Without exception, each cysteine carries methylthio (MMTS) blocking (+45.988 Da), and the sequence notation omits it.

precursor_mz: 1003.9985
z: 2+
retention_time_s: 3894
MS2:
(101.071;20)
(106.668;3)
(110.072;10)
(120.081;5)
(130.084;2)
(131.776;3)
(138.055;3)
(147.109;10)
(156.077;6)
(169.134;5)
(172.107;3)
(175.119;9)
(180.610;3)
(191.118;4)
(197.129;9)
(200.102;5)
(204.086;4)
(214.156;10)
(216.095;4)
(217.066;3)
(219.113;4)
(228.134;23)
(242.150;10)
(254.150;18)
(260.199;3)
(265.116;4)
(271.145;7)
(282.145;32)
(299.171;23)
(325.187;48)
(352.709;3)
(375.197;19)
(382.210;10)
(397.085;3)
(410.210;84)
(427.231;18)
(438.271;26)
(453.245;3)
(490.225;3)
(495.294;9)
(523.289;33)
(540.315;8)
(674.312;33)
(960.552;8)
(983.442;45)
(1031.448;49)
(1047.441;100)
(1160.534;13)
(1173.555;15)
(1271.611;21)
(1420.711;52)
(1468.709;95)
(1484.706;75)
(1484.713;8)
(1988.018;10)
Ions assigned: y(1) = 175.12, y(3) = 375.20, y(4) = 490.23, y(6) = 674.31, y(9) = 1047.44, y(10) = 1160.53, y(13) = 1484.71, b(3) = 282.15, b(5) = 523.29, b(9) = 960.55, y(9)-CH4SO = 983.44, y(13)-CH4SO = 1420.71, b(3)-NH3 = 265.12, a(3) = 254.15, a(5) = 495.29, internal PV-CO = 169.13, internal PV = 197.13, internal QI-CO = 214.16, internal VQ = 228.13, internal QI = 242.15, internal AVQ = 299.17, internal PVQ = 325.19, internal VQIP = 438.27, immonium Q = 101.07
Hits:
1. [Gln->pyro-Glu]-QAVQIPVQIPM[Oxidation]EPSDAER | 99%
Modified residues: cyclisation to pyroglutamate on the N-terminus and oxidation on M11; Explained intensity: 61%; Cleavages seen: 8 of 17

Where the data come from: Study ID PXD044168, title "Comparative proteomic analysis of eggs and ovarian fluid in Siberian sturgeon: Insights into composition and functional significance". The specimen is from Acipenser baerii. Enzyme: trypsin. Acquisition instrument: Orbitrap Exploris 480.